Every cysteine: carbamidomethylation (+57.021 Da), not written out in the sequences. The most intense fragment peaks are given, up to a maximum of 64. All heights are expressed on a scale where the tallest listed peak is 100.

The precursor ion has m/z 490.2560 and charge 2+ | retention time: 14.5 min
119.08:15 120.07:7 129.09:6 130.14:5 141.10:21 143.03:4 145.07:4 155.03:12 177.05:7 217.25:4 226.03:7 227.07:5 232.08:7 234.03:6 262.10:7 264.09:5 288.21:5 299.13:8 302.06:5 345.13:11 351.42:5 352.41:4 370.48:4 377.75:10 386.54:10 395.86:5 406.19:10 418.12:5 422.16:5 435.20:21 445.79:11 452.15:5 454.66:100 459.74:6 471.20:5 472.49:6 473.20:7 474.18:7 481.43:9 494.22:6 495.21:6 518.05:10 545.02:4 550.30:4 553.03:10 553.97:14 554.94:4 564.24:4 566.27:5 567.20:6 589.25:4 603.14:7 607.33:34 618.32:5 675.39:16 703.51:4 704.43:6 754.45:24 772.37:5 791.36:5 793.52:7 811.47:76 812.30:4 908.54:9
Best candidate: APGFGDNR[Label:13C(6)15N(4)]K[Label:13C(6)15N(2)]
How sure: confident
Mods: a heavy SILAC label on R8 and a heavy SILAC label on K9
Calculated mass: 978.5002 Da
Intensity explained: 57%
Bond coverage: 7 of 8
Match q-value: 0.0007
From protein: 60 kDa heat shock protein, mitochondrial (HSPD1, P10809)
Position in protein: 302-310
Species: Homo sapiens
Neutral mass: 978.497 Da
Stretches of unproven order: N7-R8
Explained peaks: 141.10 -> a2, 155.03 -> y1, 226.03 -> b3, 345.13 -> a4, 377.75 -> y6++, 406.19 -> y7++, 435.20 -> y3, 445.79 -> y8-H2O++, 454.66 -> y8++, 481.43 -> prec-H2O++, 550.30 -> y4, 589.25 -> y5-H2O, 607.33 -> y5, 754.45 -> y6, 793.52 -> y7-H2O, 811.47 -> y7, 812.30 -> y7 13C, 908.54 -> y8

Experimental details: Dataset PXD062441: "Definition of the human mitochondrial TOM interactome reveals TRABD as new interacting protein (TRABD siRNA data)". Sample source (organism): Homo sapiens. The sample: strain: HEK293 Flp-In T-REx; material: whole cell lysate; medium: SILAC DMEM high glucose with 10% dialyzed FBS; time: 72 h after siRNA transfection; silac mix: TRABD siRNA versus non-targeting siRNA. Digestion was done with trypsin. Measured on Orbitrap Ascend (HCD). Fragments were measured at unit resolution, so match them within 0.5 m/z.